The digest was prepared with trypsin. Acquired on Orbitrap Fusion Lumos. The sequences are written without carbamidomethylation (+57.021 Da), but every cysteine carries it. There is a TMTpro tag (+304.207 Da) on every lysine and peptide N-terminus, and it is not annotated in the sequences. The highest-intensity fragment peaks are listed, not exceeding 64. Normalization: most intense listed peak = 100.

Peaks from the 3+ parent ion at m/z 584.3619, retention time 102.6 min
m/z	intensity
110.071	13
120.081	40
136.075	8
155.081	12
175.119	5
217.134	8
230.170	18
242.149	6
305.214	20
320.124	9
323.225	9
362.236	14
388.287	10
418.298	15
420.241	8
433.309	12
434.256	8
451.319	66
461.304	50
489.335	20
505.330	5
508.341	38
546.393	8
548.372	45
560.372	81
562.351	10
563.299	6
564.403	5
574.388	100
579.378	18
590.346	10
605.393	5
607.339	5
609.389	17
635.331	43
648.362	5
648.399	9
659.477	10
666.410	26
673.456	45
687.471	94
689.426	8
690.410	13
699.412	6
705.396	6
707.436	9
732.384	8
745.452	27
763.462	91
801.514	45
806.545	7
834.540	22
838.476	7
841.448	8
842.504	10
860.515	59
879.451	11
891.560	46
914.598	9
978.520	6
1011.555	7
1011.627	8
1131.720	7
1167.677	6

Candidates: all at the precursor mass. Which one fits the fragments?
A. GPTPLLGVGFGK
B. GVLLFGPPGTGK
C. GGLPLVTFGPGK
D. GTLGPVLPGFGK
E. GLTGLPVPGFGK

B, that is, GVLLFGPPGTGK.

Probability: 99%
Ion assignments:
ion	m/z
y1 +K	451.319
y2 +G	508.341
y3 +T	609.389
y4 +G	666.410
y5 +P	763.462
y6 +P	860.515
b1 +G	362.236
b2 +V	461.304
b3 +L	574.388
b4 +L	687.471
b5 +F	834.540
b6 +G	891.560
y4-H2O	648.399
y5-H2O	745.452
y6-H2O	842.504
a2	433.309
a3	546.393
a4	659.477
a5	806.545
int(GP)	155.081
imm. F	120.081
whole tag	305.214